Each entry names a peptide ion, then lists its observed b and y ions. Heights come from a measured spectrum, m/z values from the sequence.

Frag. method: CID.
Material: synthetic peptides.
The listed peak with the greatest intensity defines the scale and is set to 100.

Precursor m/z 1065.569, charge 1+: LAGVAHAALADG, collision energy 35
375.187 , 1 y4
412.255 , 1 b5
446.225 , 1 y5
517.262 , 1 y6
549.314 , 17 b6
620.352 , 33 b7
654.321 , 14 y7
691.389 , 52 b8
725.358 , 9 y8
804.473 , 86 b9
824.426 , 3 y9
875.510 , 94 b10
881.448 , 15 y10
952.485 , 2 y11
990.537 , 100 b11

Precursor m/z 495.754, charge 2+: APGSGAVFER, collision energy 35
169.097 , 3 b2
175.119 , 2 y1
226.119 , 1 b3
304.162 , 2 y2
311.171 , 1 y5(2+)
313.151 , 3 b4
339.682 , 1 y6(2+)
370.172 , 2 b5
383.198 , 1 y7(2+)
411.709 , 1 y8(2+)
441.209 , 3 b6
451.230 , 21 y3
460.235 , 100 y9(2+)
540.278 , 4 b7
550.298 , 9 y4
621.336 , 5 y5
678.357 , 17 y6
687.346 , 1 b8
765.389 , 7 y7
816.389 , 3 b9
822.410 , 30 y8
919.463 , 1 y9

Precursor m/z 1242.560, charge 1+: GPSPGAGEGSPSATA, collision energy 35
524.246 , 1 b7
590.278 , 1 y7
653.289 , 2 b8
710.310 , 2 b9
797.342 , 3 b10
894.395 , 7 b11
904.401 , 100 y11
981.427 , 5 b12
1001.453 , 2 y12
1052.464 , 14 b13
1088.485 , 43 y13
1153.512 , 23 b14
1185.538 , 2 y14

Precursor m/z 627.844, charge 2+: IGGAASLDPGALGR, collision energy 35
175.119 , 1 y1
228.134 , 2 b3
232.140 , 3 y2
299.171 , 4 b4
343.185 , 1 y7(2+)
345.224 , 6 y3
370.208 , 7 b5
399.727 , 1 y8(2+)
416.262 , 2 y4
443.243 , 1 y9(2+)
457.241 , 5 b6
473.283 , 2 y5
478.762 , 1 y10(2+)
514.280 , 2 y11(2+)
542.791 , 5 y12(2+)
570.325 , 100 b7
570.336 , 100 y6
571.302 , 28 y13(2+)
685.352 , 80 b8
685.363 , 80 y7
782.404 , 1 b9
798.447 , 27 y8
839.426 , 1 b10
885.479 , 45 y9
910.463 , 4 b11
956.516 , 22 y10
1023.547 , 4 b12
1027.553 , 1 y11
1080.568 , 7 b13
1084.575 , 1 y12
1141.596 , 1 y13

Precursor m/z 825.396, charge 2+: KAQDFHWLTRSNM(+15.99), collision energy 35
280.096 , 2 y2
328.198 , 3 b3
364.180 , 1 b6(2+)
367.128 , 4 y3
443.225 , 39 b4
457.219 , 2 b7(2+)
462.224 , 3 y7(2+)
523.229 , 13 y4
530.753 , 3 y8(2+)
564.285 , 1 b9(2+)
590.293 , 13 b5
604.287 , 3 y9(2+)
624.277 , 28 y5
642.336 , 20 b10(2+)
661.801 , 2 y10(2+)
685.852 , 16 b11(2+)
725.830 , 18 y11(2+)
727.352 , 45 b6
737.361 , 46 y6
742.873 , 57 b12(2+)
761.349 , 100 y12(2+)
913.432 , 36 b7
923.440 , 64 y7
1026.516 , 27 b8
1060.499 , 46 y8
1127.563 , 12 b9
1207.568 , 67 y9
1283.664 , 9 b10
1322.595 , 13 y10
1370.696 , 3 b11
1450.653 , 3 y11
1484.739 , 3 b12
1521.690 , 2 y12

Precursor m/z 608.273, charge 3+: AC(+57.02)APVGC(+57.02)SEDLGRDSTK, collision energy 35
232.075 , 7 b2
248.160 , 1 y2
303.112 , 7 b3
332.175 , 1 y6(2+)
335.193 , 1 y3
388.717 , 1 y7(2+)
400.165 , 1 b4
446.230 , 1 y8(2+)
450.219 , 1 y4
499.233 , 1 b5
510.751 , 1 y9(2+)
554.267 , 1 y10(2+)
556.255 , 1 b6
634.283 , 1 y11(2+)
662.794 , 5 y12(2+)
663.342 , 5 y6
712.328 , 2 y13(2+)
716.285 , 1 b7
760.854 , 100 y14(2+)
776.426 , 1 y7
788.330 , 1 b15(2+)
796.373 , 89 y15(2+)
803.317 , 1 b8
838.854 , 1 b16(2+)
876.388 , 1 y16(2+)
891.453 , 1 y8
932.360 , 1 b9
1020.496 , 1 y9
1047.387 , 1 b10

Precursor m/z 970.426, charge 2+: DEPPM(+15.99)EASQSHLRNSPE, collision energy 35
332.145 , 1 y3
342.130 , 1 b3
439.182 , 1 b4
446.188 , 1 y4
470.236 , 1 y8(2+)
534.265 , 1 y9(2+)
586.218 , 1 b5
602.289 , 5 y5
613.243 , 1 b11(2+)
613.300 , 1 y11(2+)
677.821 , 1 y12(2+)
715.260 , 4 b6
715.373 , 4 y6
747.836 , 1 b13(2+)
751.339 , 1 y13(2+)
786.297 , 1 b7
799.865 , 1 y14(2+)
804.857 , 2 b14(2+)
848.373 , 100 b15(2+)
848.391 , 100 y15(2+)
852.432 , 2 y7
873.329 , 1 b8
896.900 , 1 b16(2+)
912.913 , 11 y16(2+)
939.464 , 5 y8
1001.388 , 1 b9
1067.523 , 1 y9
1088.420 , 1 b10
1154.555 , 4 y10
1225.479 , 5 b11
1225.592 , 5 y11
1338.563 , 3 b12
1354.635 , 1 y12
1494.664 , 1 b13
1501.670 , 1 y13
1598.723 , 1 y14
1608.707 , 1 b14
1695.739 , 1 b15
1695.776 , 1 y15

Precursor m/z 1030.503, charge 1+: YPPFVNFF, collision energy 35
313.155 , 1 y2
358.176 , 3 b3
427.198 , 1 y3
505.245 , 23 b4
526.266 , 3 y4
604.313 , 73 b5
673.334 , 10 y5
718.356 , 37 b6
770.387 , 53 y6
865.424 , 100 b7
867.440 , 75 y7

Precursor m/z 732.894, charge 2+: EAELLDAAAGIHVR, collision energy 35
274.187 , 6 y2
330.130 , 10 b3
362.217 , 1 y7(2+)
411.246 , 39 y3
443.214 , 10 b4
455.249 , 2 y9(2+)
511.791 , 8 y10(2+)
524.330 , 18 y4
556.298 , 10 b5
568.333 , 14 y11(2+)
581.352 , 69 y5
596.304 , 2 b12(2+)
632.854 , 13 y12(2+)
652.389 , 71 y6
668.373 , 7 y13(2+)
671.325 , 12 b6
742.362 , 4 b7
794.463 , 58 y8
813.399 , 18 b8
884.436 , 18 b9
909.490 , 100 y9
941.457 , 13 b10
1022.574 , 49 y10
1054.542 , 12 b11
1135.658 , 10 y11
1191.600 , 10 b12
1264.701 , 2 y12
1290.669 , 13 b13